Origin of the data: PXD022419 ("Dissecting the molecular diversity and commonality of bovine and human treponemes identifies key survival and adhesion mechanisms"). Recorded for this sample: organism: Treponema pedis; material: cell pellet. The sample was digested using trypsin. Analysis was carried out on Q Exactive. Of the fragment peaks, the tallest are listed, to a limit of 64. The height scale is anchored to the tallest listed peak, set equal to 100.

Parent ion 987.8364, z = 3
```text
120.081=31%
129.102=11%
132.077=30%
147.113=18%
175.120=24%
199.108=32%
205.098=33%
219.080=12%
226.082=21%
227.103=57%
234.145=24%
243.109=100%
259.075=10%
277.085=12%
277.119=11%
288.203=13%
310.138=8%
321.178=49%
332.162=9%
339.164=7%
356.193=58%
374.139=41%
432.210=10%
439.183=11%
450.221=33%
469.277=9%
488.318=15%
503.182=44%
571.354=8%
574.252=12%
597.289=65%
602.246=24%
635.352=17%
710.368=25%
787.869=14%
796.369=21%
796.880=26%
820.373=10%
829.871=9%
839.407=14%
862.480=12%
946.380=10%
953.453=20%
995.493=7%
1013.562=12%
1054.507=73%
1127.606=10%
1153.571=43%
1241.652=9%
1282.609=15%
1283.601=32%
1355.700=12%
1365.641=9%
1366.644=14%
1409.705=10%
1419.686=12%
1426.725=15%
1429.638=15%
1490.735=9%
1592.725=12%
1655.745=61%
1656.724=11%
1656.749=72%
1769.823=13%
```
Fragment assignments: 175.120 (y1 +R) | 288.203 (y2 +L) | 488.318 (y4 +SL) | 635.352 (y5 +M[+15.9949]) | 862.480 (y7 +QV) | 1419.686 (y12) | 1490.735 (y13 +A) | 243.109 (b2 +NQ) | 356.193 (b3 +I) | 469.277 (b4 +L) | 571.354 (y5-CH4SO) | 1241.652 (y11-CH4SO) | 1355.700 (y12-CH4SO) | 226.082 (b2-NH3) | 339.164 (b3-NH3) | 332.162 (int(IAM[+15.9949]))
Hits: {"NQILSNTGIAM[+15.9949]LAQANNNSQQVM[+15.9949]SLLR": 0.90}
Theoretical neutral mass: 2960.4808 Da | Precursor mass error: +2.2 ppm | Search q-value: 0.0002 | Protein: Flagellin (TPE_2205, S6A8Z3) | Protein positions: 254-280
Likely also present: FGLPEM[+15.9949]EVTNEIFESSK, 2+, precursor 986.97. Ions: 147.113 (y1) | 205.098 (b2) | 234.145 (y2) | 321.178 (y3) | 450.221 (y4) | 597.289 (y5) | 710.368 (y6) | 953.453 (y8) | 1054.507 (y9) | 1153.571 (y10) | 1282.609 (y11) | 1655.745 (y14)